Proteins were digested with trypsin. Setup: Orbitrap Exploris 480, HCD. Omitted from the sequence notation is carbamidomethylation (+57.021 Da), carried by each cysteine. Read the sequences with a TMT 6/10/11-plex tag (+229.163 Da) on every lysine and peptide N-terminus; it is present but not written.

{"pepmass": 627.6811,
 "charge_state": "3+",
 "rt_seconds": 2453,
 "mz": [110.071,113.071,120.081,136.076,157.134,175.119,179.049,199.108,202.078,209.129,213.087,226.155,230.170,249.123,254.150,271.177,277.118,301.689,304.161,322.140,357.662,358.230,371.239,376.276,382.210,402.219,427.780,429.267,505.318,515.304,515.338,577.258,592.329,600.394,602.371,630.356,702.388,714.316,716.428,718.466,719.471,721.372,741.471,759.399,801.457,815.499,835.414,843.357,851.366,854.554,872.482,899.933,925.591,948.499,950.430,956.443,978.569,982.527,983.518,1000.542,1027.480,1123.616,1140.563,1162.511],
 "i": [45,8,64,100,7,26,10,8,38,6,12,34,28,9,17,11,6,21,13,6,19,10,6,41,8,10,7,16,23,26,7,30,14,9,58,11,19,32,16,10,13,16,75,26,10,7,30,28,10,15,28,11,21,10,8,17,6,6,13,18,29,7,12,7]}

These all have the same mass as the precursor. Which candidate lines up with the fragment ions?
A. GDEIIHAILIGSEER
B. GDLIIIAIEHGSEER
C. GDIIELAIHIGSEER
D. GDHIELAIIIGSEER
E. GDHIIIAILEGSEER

It's B: GDLIIIAIEHGSEER. b and y ions matched: 4 for A, 14 for B, 5 for C, 4 for D and 4 for E.

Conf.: 99%
Peak assignments: 110.071 is immonium H, 175.119 is y1, 230.170 is whole tag, 304.161 is y2, 357.662 is y6++, 402.219 is b2, 515.304 is b3, 577.258 is y5, 714.316 is y6, 741.471 is b5, 843.357 is y7, 854.554 is b6, 925.591 is b7, 956.443 is y8, 1027.480 is y9, 1140.563 is y10